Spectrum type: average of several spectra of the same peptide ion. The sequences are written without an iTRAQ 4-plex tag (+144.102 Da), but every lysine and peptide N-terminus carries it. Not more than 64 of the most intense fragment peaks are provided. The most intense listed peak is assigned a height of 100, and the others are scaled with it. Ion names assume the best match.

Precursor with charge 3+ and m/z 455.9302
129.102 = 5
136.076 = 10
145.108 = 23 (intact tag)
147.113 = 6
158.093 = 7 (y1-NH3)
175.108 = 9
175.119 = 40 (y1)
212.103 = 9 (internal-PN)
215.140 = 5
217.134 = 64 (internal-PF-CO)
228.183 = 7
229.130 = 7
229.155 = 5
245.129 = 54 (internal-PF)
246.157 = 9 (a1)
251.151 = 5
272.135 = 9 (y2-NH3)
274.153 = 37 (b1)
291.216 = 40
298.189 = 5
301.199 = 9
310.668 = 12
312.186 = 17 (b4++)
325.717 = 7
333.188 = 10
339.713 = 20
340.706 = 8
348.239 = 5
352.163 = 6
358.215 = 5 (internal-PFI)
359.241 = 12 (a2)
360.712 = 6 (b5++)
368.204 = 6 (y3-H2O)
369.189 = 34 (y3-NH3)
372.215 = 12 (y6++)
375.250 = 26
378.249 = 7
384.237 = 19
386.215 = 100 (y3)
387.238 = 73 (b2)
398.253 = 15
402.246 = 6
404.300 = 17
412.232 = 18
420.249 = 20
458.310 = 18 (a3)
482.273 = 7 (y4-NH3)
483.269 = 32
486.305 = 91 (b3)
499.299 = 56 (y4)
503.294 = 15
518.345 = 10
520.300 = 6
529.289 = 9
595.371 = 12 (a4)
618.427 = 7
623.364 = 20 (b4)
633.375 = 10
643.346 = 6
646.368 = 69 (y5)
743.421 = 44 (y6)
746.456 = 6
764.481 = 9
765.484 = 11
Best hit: EIVHPFIPNR (almost certain)
PTMs: only the fixed ones
Elemental formula: C61[13C]3H100N17[15N]O15
Theoretical neutral mass: 1364.7687 Da
Bonds covered: 8 of 9
Residues the ladder does not order: P8-N9

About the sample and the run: The sample material stems from Plasmodium falciparum. Precursors were fragmented using HCD.